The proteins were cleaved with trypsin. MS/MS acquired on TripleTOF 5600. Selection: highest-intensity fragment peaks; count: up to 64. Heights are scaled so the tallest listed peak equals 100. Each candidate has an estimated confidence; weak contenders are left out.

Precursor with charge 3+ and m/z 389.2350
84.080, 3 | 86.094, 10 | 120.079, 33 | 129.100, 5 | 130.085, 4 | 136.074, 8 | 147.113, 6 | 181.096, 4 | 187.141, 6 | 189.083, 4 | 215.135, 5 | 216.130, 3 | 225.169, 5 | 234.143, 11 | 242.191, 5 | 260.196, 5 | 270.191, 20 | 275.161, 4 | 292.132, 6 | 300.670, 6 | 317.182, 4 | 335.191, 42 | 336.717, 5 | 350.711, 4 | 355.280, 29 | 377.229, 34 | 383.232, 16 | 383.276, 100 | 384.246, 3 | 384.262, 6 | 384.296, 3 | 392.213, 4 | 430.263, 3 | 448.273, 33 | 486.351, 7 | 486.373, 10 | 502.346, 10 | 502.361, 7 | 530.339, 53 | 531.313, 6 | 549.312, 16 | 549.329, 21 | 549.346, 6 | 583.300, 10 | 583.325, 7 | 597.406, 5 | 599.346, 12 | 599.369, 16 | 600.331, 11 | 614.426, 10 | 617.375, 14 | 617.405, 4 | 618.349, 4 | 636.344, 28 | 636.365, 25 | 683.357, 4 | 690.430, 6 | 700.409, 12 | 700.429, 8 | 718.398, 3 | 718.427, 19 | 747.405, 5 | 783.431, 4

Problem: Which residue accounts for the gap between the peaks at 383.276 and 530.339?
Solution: With a residue mass of 147.068, phenylalanine (F) matches the gap of 147.063.

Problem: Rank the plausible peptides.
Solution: RLIFSTITSK (0.99)

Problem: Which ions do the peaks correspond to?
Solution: imm K-17 = 84.080; imm L/I = 86.094; imm F = 120.079; y1-17 = 130.085; y1 = 147.113; y2-18 = 216.130; y2 = 234.143; b2 = 270.191; y5^2 = 275.161; y3-18 = 317.182; y3 = 335.191; b6-18^2 = 350.711; a3 = 355.280; p-18^3 = 383.232; b3 = 383.276; y7^2 = 392.213; y4-18 = 430.263; y4 = 448.273; a4 = 502.346; b4 = 530.339; y5-18 = 531.313; y5 = 549.329; b5-18 = 599.369; b5 = 617.375; y6-18 = 618.349; y6 = 636.365; a6 = 690.430; b6-18 = 700.409; b6 = 718.427; y7 = 783.431

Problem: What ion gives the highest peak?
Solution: The peak at m/z 383.276 is assigned to b3, which represents the first 3 residues (RLI), charge 1+.

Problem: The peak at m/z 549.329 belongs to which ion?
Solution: Identity of m/z 549.329: y5 - the last 5 residues (TITSK), charge 1+.